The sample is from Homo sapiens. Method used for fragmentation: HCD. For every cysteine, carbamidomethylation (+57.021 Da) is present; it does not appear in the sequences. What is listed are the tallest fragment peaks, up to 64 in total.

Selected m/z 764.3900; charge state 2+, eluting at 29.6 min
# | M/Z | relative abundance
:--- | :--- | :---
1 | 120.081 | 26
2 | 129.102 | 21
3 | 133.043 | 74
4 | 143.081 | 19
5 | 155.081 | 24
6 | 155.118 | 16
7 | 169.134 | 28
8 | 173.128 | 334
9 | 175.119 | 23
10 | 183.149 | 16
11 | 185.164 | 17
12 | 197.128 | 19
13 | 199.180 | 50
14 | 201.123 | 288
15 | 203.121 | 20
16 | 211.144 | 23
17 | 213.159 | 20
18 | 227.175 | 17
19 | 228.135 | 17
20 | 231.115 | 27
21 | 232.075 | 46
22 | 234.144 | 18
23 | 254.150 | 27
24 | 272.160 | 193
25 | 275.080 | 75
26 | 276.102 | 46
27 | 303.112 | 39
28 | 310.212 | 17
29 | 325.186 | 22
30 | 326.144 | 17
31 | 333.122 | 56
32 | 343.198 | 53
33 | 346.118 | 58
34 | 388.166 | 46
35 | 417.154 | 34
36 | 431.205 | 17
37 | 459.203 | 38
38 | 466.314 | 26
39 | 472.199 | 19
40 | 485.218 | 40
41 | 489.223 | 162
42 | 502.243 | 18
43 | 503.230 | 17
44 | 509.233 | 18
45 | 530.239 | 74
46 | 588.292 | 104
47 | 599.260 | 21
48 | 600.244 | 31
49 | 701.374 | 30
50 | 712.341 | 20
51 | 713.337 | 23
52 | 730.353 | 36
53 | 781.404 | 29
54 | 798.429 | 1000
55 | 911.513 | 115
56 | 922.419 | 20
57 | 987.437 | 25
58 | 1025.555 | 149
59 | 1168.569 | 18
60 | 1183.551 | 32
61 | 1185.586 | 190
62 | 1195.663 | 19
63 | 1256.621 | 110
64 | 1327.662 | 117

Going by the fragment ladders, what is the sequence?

Given a precursor m/z of 764.3900 and a charge of 2+, the neutral mass equals 1526.765 Da.

Take water plus a proton (19.018) as the start and read the y series from the C-terminus:
y2 276.102: +257.084 = a gap (could be C(+57.02) + P, or E + Q, in either order)
y3 333.122: +57.020 = G
y4 489.223: +156.101 = R
y5 588.292: +99.069 = V
y6 701.374: +113.082 = L/I
y7 798.429: +97.055 = P
y8 911.513: +113.084 = L/I
y9 1025.555: +114.042 = N
y10 1185.586: +160.031 = C(+57.02)
y11 1256.621: +71.035 = A
y12 1327.662: +71.041 = A
From the last y ion to the intact peptide (MH+): 200.11 = a gap (could be L/I + S, or T + V, in either order)

b ladder from the N-terminus, baseline proton = 1.007:
b2 201.123: +200.116 = a gap (could be L/I + S, or T + V, in either order)
b3 272.160: +71.037 = A
b4 343.198: +71.038 = A
b5 503.230: +160.032 = C(+57.02)
b7 730.353: +227.123 = a gap (could be A + R, or L/I + N, or Q + V, in either order)
b(n) 1195.663: +465.310 = a gap, left open
Difference between MH+ less water and the last b ion: 314.10 = a gap, left open

Combined: {200.116}AACNLPLVRG{257.084}. These steps give only the mass of each gap. Leu and Ile weigh the same, so both are written L.

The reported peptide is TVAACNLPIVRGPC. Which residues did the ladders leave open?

200.116: TV, 200.116 by calculation
257.084: PC(cam), 257.083 by calculation
Calculated mass 1526.770 Da; observed 1526.765 Da.

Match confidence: very strong
Annotation:
798.429,y7
173.128,a2
201.123,b2
272.160,b3
1185.586,y10
489.223,y4
1025.555,y9
1327.662,y12
911.513,y8
1256.621,y11
588.292,y5
275.080,internal CN
133.043,immonium C(cam)
346.118,internal ACN
333.122,y3
343.198,b4
388.166,internal CNL
232.075,internal AC
276.102,y2
485.218,b5-H2O
303.112,internal AAC
459.203,internal ACNL
730.353,b7
417.154,internal AACN
600.244,b6-NH3
701.374,y6
781.404,y7-NH3
254.150,b3-H2O
466.314,internal PIVR
155.081,internal GP
211.144,internal LP
325.186,b4-H2O
599.260,b6-H2O
213.159,internal IV
712.341,b7-H2O
143.081,internal AA
472.199,y4-NH3
1195.663,b11
1168.569,y10-NH3
310.212,internal PIV
185.164,internal IV-CO
228.135,internal NL
503.230,b5
183.149,internal LP-CO